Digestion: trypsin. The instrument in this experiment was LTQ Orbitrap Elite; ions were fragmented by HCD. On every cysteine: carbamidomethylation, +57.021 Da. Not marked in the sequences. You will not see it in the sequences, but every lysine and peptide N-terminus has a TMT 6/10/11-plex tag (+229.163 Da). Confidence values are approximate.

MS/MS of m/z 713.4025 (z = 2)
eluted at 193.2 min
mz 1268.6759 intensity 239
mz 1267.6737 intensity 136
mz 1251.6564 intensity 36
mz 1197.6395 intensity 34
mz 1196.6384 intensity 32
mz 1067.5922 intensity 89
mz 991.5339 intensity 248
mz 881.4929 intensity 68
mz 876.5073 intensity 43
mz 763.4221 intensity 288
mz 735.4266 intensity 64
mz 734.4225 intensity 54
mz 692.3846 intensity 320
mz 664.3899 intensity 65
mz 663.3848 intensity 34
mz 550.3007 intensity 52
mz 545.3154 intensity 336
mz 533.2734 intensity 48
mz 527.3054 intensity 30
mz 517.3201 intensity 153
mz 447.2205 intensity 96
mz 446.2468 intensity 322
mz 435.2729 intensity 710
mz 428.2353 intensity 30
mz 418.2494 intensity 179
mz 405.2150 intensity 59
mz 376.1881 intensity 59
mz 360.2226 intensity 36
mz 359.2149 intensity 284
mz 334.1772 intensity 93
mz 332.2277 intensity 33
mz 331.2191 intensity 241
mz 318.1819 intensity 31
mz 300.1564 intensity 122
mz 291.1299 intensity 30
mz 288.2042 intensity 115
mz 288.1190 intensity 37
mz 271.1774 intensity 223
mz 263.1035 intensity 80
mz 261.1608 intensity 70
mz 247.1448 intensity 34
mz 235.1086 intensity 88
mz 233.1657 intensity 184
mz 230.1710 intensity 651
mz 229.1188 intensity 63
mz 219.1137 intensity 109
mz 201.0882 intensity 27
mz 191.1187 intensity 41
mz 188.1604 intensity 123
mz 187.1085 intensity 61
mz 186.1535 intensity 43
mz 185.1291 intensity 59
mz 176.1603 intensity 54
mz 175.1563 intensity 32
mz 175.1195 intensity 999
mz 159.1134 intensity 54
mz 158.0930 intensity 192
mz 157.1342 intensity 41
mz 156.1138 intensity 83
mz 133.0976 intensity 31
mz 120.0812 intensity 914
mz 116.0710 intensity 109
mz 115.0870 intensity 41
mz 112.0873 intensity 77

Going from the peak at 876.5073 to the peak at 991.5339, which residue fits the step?
It works out to 115.0266, which fits aspartate (D) (residue mass 115.0269).

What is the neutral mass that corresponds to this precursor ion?
With 1.00728 as the proton mass, (m/z − 1.00728) × 2 = 1424.790 Da.

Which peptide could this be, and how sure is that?
ESVFALDFLR
Probability: 99%

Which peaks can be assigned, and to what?
175.1195	y(1)
288.2042	y(2)
435.2729	y(3)
550.3007	y(4)
663.3848	y(5)
734.4225	y(6)
881.4929	y(7)
1067.5922	y(9)
359.2149	b(1)
446.2468	b(2)
545.3154	b(3)
692.3846	b(4)
763.4221	b(5)
876.5073	b(6)
991.5339	b(7)
158.0930	y(1)-17
271.1774	y(2)-17
533.2734	y(4)-17
428.2353	b(2)-18
527.3054	b(3)-18
331.2191	a(1)
418.2494	a(2)
517.3201	a(3)
664.3899	a(4)
735.4266	a(5)
157.1342	int(AL-28)
159.1134	int(SV-28)
185.1291	int(AL)
187.1085	int(SV)
191.1187	int(FA-28)
219.1137	int(FA)
229.1188	int(LD)
233.1657	int(FL-28)
235.1086	int(DF-28)
247.1448	int(VF)
261.1608	int(FL)
263.1035	int(DF)
300.1564	int(ALD)
318.1819	int(VFA)
334.1772	int(SVF)
376.1881	int(LDF)
405.2150	int(SVFA)
112.0873	imm R-17
120.0812	imm F
230.1710	tag ion

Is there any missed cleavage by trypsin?
None present.

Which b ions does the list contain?
b1, b2, b3, b4, b5, b6 and b7.

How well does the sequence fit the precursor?
With a calculated m/z of 713.4006, the error comes to +2.7 ppm.

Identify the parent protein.
Surfeit locus protein 6 (Surf6, P70279), residues 107 to 116.